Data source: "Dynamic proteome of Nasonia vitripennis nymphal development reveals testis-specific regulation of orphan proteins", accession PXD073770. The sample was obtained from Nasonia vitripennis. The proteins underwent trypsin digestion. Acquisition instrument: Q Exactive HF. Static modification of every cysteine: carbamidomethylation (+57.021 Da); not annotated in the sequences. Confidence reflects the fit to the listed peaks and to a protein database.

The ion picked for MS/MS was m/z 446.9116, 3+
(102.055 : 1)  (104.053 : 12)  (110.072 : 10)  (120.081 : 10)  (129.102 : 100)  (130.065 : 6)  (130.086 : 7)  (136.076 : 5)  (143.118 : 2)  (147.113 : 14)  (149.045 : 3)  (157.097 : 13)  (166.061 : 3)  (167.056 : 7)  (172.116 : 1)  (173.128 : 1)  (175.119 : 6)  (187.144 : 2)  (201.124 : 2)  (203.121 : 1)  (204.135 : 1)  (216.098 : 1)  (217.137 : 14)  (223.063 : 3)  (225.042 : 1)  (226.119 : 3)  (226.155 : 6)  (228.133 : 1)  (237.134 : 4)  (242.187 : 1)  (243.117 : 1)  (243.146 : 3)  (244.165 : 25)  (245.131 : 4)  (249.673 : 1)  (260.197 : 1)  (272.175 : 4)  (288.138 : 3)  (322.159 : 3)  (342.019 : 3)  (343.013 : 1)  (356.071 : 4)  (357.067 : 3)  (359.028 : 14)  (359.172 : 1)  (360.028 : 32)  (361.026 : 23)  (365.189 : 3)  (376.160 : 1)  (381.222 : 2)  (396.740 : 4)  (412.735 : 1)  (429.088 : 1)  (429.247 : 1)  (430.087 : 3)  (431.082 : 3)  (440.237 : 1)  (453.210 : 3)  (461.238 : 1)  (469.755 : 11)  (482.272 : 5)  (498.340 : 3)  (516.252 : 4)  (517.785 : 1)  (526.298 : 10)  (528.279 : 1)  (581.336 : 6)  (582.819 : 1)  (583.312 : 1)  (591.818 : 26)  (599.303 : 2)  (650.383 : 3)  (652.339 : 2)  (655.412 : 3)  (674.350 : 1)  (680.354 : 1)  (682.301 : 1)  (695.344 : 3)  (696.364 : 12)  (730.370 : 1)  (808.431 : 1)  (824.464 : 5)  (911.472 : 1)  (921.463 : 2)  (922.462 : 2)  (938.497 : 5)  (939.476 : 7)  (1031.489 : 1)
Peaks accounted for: 147.11 y1 +K, 244.17 y2 +P, 381.22 y3 +H, 482.27 y4 +T, 581.34 y5 +V, 696.36 y6 +D, 824.46 y7 +K, 412.74 y7²⁺, 938.50 y8 +N, 469.76 y8²⁺, 526.30 y9²⁺ +L, 591.82 y10²⁺ +M, 157.10 b2 +GV, 288.14 b3 +M, 130.09 y1-NH3, 226.16 y2-H2O, 461.24 y8-NH3²⁺, 517.79 y9-NH3²⁺, 129.10 a2, 173.13 int. VT-CO, 201.12 int. VT, 217.14 int. ML-CO, 228.13 int. LN, 243.15 int. NK, 245.13 int. ML, 359.17 int. MLN, 453.21 int. DVTH, 104.05 imm(M), 110.07 imm(H)
Top candidate: GVMLNKDVTHPK
Reliability: 99%
Formula: C58H99N17O17S
Calculated mass: 1337.7126 Da
Precursor mass error: +0.3 ppm
Intensity explained: 59%
Cleavages seen: 10 of 11
Protein match: T-complex protein 1 subunit gamma (A0A7M6UMW5)
Location: 220-231
Protein's organism: Nasonia vitripennis
Measured neutral mass: 1337.713 Da
Residues the ladder does not order: G1-V2